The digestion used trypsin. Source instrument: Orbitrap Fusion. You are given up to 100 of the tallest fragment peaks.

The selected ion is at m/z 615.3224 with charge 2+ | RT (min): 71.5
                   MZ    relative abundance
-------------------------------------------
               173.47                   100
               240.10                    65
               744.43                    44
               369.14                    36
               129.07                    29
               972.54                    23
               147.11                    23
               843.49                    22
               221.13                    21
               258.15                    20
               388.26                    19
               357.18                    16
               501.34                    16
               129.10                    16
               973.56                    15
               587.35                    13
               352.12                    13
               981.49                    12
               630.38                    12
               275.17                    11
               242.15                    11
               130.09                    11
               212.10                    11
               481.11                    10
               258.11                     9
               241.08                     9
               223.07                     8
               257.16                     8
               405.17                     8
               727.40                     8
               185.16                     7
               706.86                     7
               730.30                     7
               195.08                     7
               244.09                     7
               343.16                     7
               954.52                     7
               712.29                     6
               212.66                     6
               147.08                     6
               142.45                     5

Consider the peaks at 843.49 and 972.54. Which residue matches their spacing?
The residue mass of glutamate (E) is 129.04, which matches the gap of 129.05.

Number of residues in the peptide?
Number of residues: 10.

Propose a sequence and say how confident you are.
EQEVNELLQK
Estimated probability: 0.99
Next best: none close

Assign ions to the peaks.
y1-H2O (129.10), y1-NH3 (130.09), y1 (147.11), b2-H2O (240.10), b2-NH3 (241.08), internal LQ (242.15), internal NE (244.09), y2-H2O (257.16), b2 (258.11), y2-NH3 (258.15), y2 (275.17), internal EVN (343.16), internal QEV (357.18), b3-H2O (369.14), y3 (388.26), y4 (501.34), y5 (630.38), b6-NH3 (712.29), y6-NH3 (727.40), y6 (744.43), y7 (843.49), y8-H2O (954.52), y8 (972.54)

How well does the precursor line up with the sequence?
Against the calculated m/z of 615.3222, the error is +0.3 ppm.

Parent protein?
Ankycorbin (RAI14, Q9P0K7), residues 846 to 855.

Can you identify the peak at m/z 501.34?
The peak at m/z 501.34 belongs to y4, i.e. the last 4 residues (LLQK), charge 1+.